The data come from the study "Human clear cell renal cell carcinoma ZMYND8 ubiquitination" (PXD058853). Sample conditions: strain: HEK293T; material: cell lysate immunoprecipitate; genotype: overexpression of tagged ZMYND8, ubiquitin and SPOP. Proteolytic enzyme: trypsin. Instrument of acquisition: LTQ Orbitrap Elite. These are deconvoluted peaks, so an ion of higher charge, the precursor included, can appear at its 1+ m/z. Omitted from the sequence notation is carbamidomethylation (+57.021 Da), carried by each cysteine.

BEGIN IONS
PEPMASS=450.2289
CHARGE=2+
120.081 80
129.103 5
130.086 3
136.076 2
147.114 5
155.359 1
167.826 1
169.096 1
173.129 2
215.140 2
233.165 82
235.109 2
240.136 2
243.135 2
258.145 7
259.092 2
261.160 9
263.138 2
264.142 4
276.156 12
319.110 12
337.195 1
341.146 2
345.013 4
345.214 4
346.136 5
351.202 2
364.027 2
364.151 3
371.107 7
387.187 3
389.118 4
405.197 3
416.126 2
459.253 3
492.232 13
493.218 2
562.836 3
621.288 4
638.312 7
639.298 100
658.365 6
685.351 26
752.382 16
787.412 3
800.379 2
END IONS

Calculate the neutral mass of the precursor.
It comes to 898.443 Da, via (m/z − 1.00728) × 2.

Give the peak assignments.
y1 +K	147.114
y2 +E	276.156
y3 +E	405.197
y4 +S	492.232
y5 +F	639.298
y6 +I	752.382
b2 +FI	261.160
y1-H2O	129.103
y1-NH3	130.086
y2-H2O	258.145
y3-H2O	387.187
y5-H2O	621.288
a2	233.165
internal-FS	235.109
internal-EE	259.092
internal-FSE	364.151
imm(F)	120.081

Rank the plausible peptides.
- FIFSEEK 99%

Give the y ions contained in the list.
y1, y2, y3, y4, y5 and y6.

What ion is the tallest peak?
The peak at m/z 639.298 is y5: the last 5 residues (FSEEK), charge 1+.